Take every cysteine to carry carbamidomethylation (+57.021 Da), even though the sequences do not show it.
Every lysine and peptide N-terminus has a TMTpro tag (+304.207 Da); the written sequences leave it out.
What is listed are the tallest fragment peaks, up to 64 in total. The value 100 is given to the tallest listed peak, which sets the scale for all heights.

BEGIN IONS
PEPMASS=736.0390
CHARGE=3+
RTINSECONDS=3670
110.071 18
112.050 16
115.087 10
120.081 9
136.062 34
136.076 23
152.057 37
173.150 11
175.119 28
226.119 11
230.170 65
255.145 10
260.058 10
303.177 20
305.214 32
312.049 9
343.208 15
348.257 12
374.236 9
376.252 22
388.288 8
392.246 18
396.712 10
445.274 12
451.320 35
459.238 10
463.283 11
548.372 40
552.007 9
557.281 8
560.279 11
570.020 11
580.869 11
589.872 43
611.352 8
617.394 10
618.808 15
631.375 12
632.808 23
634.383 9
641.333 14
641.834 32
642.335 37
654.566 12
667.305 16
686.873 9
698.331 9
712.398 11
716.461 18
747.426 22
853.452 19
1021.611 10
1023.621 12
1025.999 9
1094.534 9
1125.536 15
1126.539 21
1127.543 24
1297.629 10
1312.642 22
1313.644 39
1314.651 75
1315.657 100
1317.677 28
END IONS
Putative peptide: SREDAQGSEMVTCK (90%)
Precursor mass error: -2.9 ppm; Share of listed intensity explained: 11%; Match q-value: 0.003; Source protein: Gigaxonin (GAN, Q9H2C0); Species: Homo sapiens; Stretches of unproven order: R2-D4, A5-E9
Labelled peaks: 305.21 (intact tag) | 392.25 (b1) | 396.71 (b4²⁺) | 451.32 (y1) | 611.35 (y2) | 632.81 (b9²⁺) | 698.33 (b10²⁺) | 712.40 (y3)

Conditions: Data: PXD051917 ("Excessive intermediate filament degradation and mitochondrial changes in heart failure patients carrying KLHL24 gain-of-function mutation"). The sample analysed here came from Homo sapiens. The study asks how a gain-of-function mutation in the ubiquitin ligase adaptor KLHL24 causes heart failure. It compares patient-derived induced pluripotent stem cell cardiomyocytes carrying the mutation with gene-repaired isogenic controls by TMT proteomics, and patient left ventricle tissue with control tissue by label-free proteomics. Proteins were proteolysed with trypsin. The spectra come from Orbitrap Exploris 480, and fragmentation was by HCD.